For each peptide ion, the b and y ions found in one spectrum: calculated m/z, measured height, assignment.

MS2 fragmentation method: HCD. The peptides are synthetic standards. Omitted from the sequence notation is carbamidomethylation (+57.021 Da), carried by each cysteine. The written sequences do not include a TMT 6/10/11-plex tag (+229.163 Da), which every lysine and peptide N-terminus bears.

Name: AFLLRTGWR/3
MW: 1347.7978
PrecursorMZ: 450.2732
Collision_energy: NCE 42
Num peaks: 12
175.12 51 y(1)
301.21 52 b(1)
361.20 3 y(2)
415.78 5 b(5) 2+
418.22 20 y(3)
448.28 100 b(2)
451.27 4 y(7) 2+
494.81 7 b(7) 2+
519.27 36 y(4)
524.81 9 y(8) 2+
561.36 46 b(3)
674.44 7 b(4)

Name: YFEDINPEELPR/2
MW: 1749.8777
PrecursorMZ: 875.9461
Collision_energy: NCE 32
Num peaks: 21
175.12 13 y(1)
272.17 29 y(2)
385.26 43 y(3)
393.23 54 b(1)
514.30 35 y(4)
540.30 21 b(2)
643.34 2 y(5)
669.34 22 b(3)
740.39 30 y(6)
784.37 100 b(4)
854.44 19 y(7)
897.46 27 b(5)
967.52 72 y(8)
1011.50 62 b(6)
1082.55 19 y(9)
1108.55 2 b(7)
1211.59 15 y(10)
1237.59 12 b(8)
1358.66 32 y(11)
1366.64 20 b(9)
1479.72 9 b(10)

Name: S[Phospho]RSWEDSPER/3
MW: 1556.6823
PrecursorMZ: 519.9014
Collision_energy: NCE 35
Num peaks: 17
175.12 77 y(1)
201.11 4 y(3) 2+
277.14 10 b(2) 2+
304.16 3 y(2)
320.65 3 b(3) 2+
397.17 3 b(1)
401.21 21 y(3)
413.69 3 b(4) 2+
488.25 100 y(4)
535.73 17 b(6) 2+
579.24 8 b(7) 2+
581.27 5 y(9) 2+
603.27 34 y(5)
692.29 4 b(9) 2+
732.32 20 y(6)
918.40 9 y(7)
1005.43 6 y(8)

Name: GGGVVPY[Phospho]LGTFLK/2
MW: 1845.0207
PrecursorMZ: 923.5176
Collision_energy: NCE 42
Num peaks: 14
287.19 8 b(1)
344.21 7 b(2)
376.28 37 y(1)
401.23 43 b(3)
489.36 17 y(2)
500.30 100 b(4)
599.37 59 b(5)
636.43 12 y(3)
696.42 1 b(6)
737.48 4 y(4)
794.50 10 y(5)
907.58 5 y(6)
939.45 3 b(7)
1247.66 6 y(8)

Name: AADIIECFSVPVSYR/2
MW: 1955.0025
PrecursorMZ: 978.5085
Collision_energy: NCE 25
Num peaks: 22
175.12 21 y(1)
301.21 28 b(1)
372.24 14 b(2)
487.27 100 b(3)
524.28 7 y(4)
600.36 38 b(4)
621.34 67 y(5)
720.40 12 y(6)
807.44 9 y(7)
842.48 33 b(6)
954.50 15 y(8)
1002.51 11 b(7)
1114.54 30 y(9)
1149.58 16 b(8)
1236.61 18 b(9)
1243.58 29 y(10)
1335.68 40 b(10)
1356.66 34 y(11)
1469.75 61 y(12)
1531.80 10 b(12)
1584.77 14 y(13)
1655.81 16 y(14)

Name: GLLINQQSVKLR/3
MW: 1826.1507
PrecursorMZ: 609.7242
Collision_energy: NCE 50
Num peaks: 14
175.12 36 y(1)
287.19 52 b(1)
288.20 9 y(2)
400.28 100 b(2)
513.36 83 b(3)
626.44 20 b(4)
645.46 3 y(3)
740.49 11 b(5)
744.53 3 y(4)
831.56 4 y(5)
868.55 4 b(6)
959.62 2 y(6)
1087.68 2 y(7)
1201.72 4 y(8)

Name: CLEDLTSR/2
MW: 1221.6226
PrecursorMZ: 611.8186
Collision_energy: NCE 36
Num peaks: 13
175.12 27 y(1)
262.15 6 y(2)
363.20 5 y(3)
390.20 19 b(1)
476.28 68 y(4)
503.28 11 b(2)
591.31 13 y(5)
632.33 17 b(3)
720.35 7 y(6)
747.35 100 b(4)
833.44 12 y(7)
860.44 24 b(5)
961.49 12 b(6)

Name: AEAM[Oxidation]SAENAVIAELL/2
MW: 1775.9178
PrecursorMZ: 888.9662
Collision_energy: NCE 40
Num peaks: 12
132.10 18 y(1)
245.19 24 y(2)
301.21 29 b(1)
430.25 35 b(2)
501.29 59 b(3)
648.32 100 b(4)
735.35 76 b(5)
806.39 88 b(6)
935.43 82 b(7)
1049.48 35 b(8)
1120.51 71 b(9)
1219.58 24 b(10)

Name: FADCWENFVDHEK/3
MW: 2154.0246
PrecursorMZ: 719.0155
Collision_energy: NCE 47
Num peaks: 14
321.69 15 y(3) 2+
376.28 65 y(1)
377.24 33 b(1)
379.21 4 y(4) 2+
448.28 25 b(2)
505.32 50 y(2)
563.30 100 b(3)
642.38 22 y(3)
723.33 51 b(4)
757.40 11 y(4)
856.47 3 y(5)
909.41 15 b(5)
1038.46 9 b(6)
1152.50 5 b(7)

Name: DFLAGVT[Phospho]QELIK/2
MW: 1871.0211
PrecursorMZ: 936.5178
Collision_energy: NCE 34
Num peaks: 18
345.20 50 b(1)
376.28 100 y(1)
489.36 31 y(2)
492.27 44 b(2)
602.44 26 y(3)
605.35 56 b(3)
676.39 48 b(4)
731.49 15 y(4)
733.41 32 b(5)
832.48 30 b(6)
859.55 28 y(5)
1040.56 2 y(6)
1196.65 5 y(8)
1267.69 5 y(9)
1270.59 4 b(9)
1380.77 3 y(10)
1383.68 3 b(10)
1496.76 3 b(11)

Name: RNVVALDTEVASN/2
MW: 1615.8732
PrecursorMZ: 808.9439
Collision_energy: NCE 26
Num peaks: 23
133.06 4 y(1)
220.09 8 y(2)
291.13 5 y(3)
386.27 1 b(1)
390.20 4 y(4)
441.79 5 b(6) 2+
499.30 63 b(7) 2+
549.83 5 b(8) 2+
599.38 2 b(3)
614.35 55 b(9) 2+
620.29 5 y(6)
663.88 77 b(10) 2+
698.45 9 b(4)
699.40 100 b(11) 2+
742.92 64 b(12) 2+
769.49 5 b(5)
882.57 6 b(6)
919.44 2 y(9)
997.60 13 b(7)
1098.65 2 b(8)
1227.69 5 b(9)
1326.76 4 b(10)
1397.80 2 b(11)

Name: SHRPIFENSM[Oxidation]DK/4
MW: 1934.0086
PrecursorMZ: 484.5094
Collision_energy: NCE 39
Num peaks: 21
227.63 2 b(2) 2+
246.15 1 y(2) 2+
274.17 1 b(5) 3+
305.68 11 b(3) 2+
317.20 4 b(1)
319.67 2 y(3) 2+
323.19 2 b(6) 3+
354.21 3 b(4) 2+
363.19 1 y(4) 2+
366.21 4 b(7) 3+
376.28 93 y(1)
410.75 30 b(5) 2+
454.26 4 b(2)
484.29 38 b(6) 2+
491.30 100 y(2)
548.81 67 b(7) 2+
605.83 75 b(8) 2+
610.36 3 b(3)
638.34 4 y(3)
649.35 15 b(9) 2+
1096.61 2 b(7)